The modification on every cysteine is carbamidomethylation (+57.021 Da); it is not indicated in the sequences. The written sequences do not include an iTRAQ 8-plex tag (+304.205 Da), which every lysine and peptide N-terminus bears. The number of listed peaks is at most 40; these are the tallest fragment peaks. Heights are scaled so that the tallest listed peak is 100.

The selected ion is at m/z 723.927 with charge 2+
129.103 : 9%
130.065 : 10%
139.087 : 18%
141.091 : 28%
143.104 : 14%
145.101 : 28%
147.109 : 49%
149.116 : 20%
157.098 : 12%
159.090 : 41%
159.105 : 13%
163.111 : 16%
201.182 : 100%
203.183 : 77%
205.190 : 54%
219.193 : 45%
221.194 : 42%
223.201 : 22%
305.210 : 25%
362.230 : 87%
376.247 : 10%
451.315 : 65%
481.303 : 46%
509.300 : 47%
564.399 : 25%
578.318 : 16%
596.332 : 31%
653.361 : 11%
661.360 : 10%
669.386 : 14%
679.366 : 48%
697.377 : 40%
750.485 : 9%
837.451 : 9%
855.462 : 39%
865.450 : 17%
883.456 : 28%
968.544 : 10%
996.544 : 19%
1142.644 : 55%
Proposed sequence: GFSTWLK [high, 99%]
Share of listed intensity explained: 48%
From protein: Moesin (MSN, A0A452EEE2)
Protein's organism: Capra hircus
Neutral mass: 1445.839 Da
Order taken from the database: none
Assigned peaks:
y1 451.315
y2 564.399
y3 750.485
b1 362.230
b2 509.300
b3 596.332
b4 697.377
b5 883.456
b6 996.544
b3-H2O 578.318
b4-H2O 679.366
b5-H2O 865.450
a2 481.303
a4 669.386
a5 855.462
a6 968.544
imm W 159.090
cleaved tag 305.210

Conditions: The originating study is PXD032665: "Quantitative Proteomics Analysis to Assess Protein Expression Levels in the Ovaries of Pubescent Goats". Derived from Capra hircus. Experimental condition: strain: Anhui white goat; material: ovary; itraq mix: prepubertal and pubertal ovaries. Peptides were produced with trypsin as the protease. The peptides were measured on Q Exactive HF.